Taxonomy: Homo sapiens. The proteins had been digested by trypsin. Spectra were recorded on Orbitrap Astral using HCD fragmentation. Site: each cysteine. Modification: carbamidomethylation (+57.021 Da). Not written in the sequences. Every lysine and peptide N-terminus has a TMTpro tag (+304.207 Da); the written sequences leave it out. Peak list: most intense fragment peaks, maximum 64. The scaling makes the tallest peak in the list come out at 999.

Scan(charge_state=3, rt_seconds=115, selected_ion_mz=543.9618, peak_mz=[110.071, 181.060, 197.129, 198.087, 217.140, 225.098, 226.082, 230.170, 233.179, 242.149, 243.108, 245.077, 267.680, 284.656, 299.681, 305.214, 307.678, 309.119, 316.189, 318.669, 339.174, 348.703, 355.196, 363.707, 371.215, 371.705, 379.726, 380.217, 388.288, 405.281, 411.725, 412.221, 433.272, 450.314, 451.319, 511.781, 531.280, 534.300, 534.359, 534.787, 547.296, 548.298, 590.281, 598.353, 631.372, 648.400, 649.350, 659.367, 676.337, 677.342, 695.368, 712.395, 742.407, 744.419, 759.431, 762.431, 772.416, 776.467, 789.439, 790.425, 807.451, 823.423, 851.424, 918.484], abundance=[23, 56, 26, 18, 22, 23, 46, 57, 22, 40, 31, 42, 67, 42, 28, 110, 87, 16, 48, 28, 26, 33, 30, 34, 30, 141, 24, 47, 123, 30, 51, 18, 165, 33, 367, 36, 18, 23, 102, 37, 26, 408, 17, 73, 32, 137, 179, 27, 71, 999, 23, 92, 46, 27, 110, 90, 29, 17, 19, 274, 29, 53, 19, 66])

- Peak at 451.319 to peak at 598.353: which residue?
  Measured gap 147.034 versus residue mass 147.035: a match to methionine (M) with oxidation.

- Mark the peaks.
  451.319 (y1+) | 598.353 (y2+) | 299.681 (y2++) | 712.395 (y3+) | 433.272 (b1+) | 548.298 (b2+) | 677.342 (b3+) | 790.425 (b4+) | 918.484 (b5+) | 534.359 (y2-CH4SO+) | 267.680 (y2-CH4SO++) | 648.400 (y3-CH4SO+) | 695.368 (y3-NH3+) | 823.423 (y4-NH3+) | 412.221 (y4-NH3++) | 772.416 (b4-H2O+) | 405.281 (a1+) | 649.350 (a3+) | 762.431 (a4+) | 242.149 (internal IQ) | 243.108 (internal QN) | 245.077 (internal DE) | 305.214 (intact tag)

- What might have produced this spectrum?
  1. QDEIQNM(+15.99)K (confidence 99%)

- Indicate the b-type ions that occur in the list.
  b1, b2, b3, b4 and b5.

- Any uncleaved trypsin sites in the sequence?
  No, none.

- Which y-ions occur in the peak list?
  y1, y2 and y3.